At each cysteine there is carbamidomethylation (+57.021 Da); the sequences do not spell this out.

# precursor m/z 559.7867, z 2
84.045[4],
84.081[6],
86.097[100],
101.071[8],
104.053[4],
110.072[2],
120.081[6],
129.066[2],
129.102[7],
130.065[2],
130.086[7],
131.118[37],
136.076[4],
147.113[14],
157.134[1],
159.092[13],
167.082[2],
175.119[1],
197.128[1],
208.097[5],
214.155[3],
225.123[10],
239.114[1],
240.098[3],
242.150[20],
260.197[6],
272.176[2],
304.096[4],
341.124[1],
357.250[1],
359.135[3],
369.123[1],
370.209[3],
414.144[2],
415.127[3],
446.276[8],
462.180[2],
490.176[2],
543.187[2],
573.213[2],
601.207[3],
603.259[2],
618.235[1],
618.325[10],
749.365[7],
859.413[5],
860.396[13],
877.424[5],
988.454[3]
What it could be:
1. LQQMGDWLK, probability 99%
Elemental formula: C50H79N13O14S
Calculated mass: 1117.5590 Da
Precursor error: -0.2 ppm
Matched intensity: 74%
Matched peaks: 86.097 immonium L/I; 242.150 b_2; 147.113 y_1; 860.396 y_7-NH3; 159.092 immonium W; 618.325 y_5; 225.123 b_2-NH3; 446.276 y_3; 101.071 immonium Q; 749.365 y_6; 130.086 y_1-NH3; 129.102 y_1-H2O; 260.197 y_2; 84.081 immonium K-NH3; 877.424 y_7; 859.413 y_7-H2O; 104.053 immonium M; 84.045 immonium Q-NH3; 304.096 int(MGD); 988.454 y_8-NH3; 370.209 b_3; 214.155 a_2; 359.135 int(GDW); 490.176 int(MGDW)

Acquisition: Digestion protease: trypsin. Spectrometer: Q Exactive.